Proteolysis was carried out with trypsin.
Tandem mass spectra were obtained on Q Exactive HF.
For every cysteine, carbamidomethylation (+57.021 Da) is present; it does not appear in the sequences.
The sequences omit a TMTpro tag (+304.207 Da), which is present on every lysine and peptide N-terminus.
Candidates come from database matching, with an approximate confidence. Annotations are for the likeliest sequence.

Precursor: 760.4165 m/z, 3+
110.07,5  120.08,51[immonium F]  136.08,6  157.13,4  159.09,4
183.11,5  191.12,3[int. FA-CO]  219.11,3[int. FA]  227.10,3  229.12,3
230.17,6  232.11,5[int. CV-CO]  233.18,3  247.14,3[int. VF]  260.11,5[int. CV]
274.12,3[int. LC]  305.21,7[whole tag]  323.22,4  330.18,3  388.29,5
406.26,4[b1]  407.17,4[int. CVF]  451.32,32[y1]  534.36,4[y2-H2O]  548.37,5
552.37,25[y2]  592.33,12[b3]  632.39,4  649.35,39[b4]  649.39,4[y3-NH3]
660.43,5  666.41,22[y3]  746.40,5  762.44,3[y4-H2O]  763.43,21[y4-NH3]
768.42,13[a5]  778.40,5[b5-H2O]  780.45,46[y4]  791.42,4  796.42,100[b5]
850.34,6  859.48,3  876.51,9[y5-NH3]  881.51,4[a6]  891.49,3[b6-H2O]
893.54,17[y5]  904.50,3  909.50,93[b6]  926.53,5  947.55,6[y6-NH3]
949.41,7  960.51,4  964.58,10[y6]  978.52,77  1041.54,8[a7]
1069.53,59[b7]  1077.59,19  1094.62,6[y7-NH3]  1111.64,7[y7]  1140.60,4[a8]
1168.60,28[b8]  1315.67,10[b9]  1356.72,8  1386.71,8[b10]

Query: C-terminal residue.
Lysine [K].

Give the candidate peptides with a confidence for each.
TGEGFLCVFAINNTK
Reliability: 0.99

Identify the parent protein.
GTPase KRas (Kras, P08644), residues 74 to 88 (other genes whose proteins hold it: 3).

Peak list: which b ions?
b1, b3, b4, b5, b6, b7, b8, b9 and b10.